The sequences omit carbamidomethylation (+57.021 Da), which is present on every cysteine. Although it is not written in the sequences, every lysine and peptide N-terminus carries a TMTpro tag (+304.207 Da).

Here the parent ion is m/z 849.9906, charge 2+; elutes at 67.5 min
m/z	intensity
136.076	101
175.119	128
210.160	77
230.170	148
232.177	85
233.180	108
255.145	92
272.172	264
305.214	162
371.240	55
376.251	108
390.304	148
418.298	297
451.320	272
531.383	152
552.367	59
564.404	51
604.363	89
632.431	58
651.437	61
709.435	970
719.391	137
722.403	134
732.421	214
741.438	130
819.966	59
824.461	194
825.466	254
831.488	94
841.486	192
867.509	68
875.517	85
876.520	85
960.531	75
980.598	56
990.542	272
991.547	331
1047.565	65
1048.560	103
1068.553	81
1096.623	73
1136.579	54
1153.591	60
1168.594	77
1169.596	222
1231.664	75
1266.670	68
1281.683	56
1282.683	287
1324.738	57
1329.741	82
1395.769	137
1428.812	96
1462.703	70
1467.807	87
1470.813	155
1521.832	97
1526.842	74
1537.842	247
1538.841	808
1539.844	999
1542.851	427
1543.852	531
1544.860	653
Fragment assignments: 175.119 y1, 255.145 y2-NH3, 272.172 y2, 305.214 intact tag, 371.240 y3, 390.304 a1, 418.298 b1, 531.383 b2, 632.431 b3, 709.435 y7, 824.461 y8, 875.517 b5, 876.520 b5 13C, 990.542 b6, 991.547 b6 13C, 1047.565 b7, 1168.594 y11, 1281.683 y12
Ranking:
- LLTQDDGPALVPR (99%)
Modified residues: only the fixed ones | Elemental formula: C69[13C]7H128N18[15N]2O23 | Calculated mass: 1697.9637 Da | Precursor error: +1.7 ppm | Matched intensity: 30% | Cleavages seen: 9 of 12 | Protein: Iron-sulfur cluster assembly factor IBA57, mitochondrial (Iba57, Q8CAK1) | Protein positions: 199-211 | Measured neutral mass: 1697.967 Da | Residues whose order the peaks leave open: Q4-D5, P8-L10

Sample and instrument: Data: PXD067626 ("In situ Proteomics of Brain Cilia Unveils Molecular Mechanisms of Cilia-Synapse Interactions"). The sample is from Mus musculus. The sample: extract: streptavidin-enriched biotinylated proteins; fraction: fraction 5. Digestion of the proteins employed trypsin. Fragmentation was done with HCD.